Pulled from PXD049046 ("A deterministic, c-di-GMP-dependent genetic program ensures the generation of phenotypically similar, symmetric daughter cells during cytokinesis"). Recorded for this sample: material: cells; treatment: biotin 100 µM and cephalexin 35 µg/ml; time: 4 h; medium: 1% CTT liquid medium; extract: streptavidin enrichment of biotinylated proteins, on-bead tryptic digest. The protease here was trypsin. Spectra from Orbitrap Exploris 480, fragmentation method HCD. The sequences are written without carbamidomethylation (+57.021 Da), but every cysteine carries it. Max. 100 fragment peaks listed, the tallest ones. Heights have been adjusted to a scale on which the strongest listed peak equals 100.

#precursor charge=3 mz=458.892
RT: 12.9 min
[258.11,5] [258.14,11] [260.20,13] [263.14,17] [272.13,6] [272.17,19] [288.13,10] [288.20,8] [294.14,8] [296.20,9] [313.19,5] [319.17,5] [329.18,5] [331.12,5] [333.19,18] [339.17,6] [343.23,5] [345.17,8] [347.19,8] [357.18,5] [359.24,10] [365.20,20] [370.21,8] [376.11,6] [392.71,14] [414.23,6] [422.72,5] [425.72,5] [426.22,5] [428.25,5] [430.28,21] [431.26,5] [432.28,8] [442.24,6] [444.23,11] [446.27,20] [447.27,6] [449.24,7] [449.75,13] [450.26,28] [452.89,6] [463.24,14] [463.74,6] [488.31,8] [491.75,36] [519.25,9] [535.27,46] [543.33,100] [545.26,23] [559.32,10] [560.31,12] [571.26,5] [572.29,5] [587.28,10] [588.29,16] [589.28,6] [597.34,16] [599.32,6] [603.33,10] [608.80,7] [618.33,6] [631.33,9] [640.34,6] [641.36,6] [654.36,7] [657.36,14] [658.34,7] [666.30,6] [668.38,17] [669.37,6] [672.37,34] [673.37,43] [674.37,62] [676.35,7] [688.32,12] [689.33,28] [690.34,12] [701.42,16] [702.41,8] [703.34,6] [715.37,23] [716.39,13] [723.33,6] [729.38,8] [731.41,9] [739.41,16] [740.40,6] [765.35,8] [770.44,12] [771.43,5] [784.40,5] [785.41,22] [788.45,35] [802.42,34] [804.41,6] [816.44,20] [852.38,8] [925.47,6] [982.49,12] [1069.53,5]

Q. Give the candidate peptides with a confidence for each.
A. GTFSGGEAAHIEAK
Conf.: firm

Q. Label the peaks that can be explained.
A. 288.13 = b3-H2O, 329.18 = y3-H2O, 347.19 = y3, 370.21 = y7^2, 425.72 = y8-H2O^2, 426.22 = y8-NH3^2, 452.89 = precursor-H2O^3, 463.24 = y9^2, 491.75 = y10^2, 535.27 = y11^2, 597.34 = y5, 608.80 = y12^2, 668.38 = y6, 739.41 = y7, 925.47 = y9, 982.49 = y10, 1069.53 = y11
Probably mixed in: DMEPIGTR (2+), giving 333.19 = y3, 446.27 = y4, 543.33 = y5, 672.37 = y6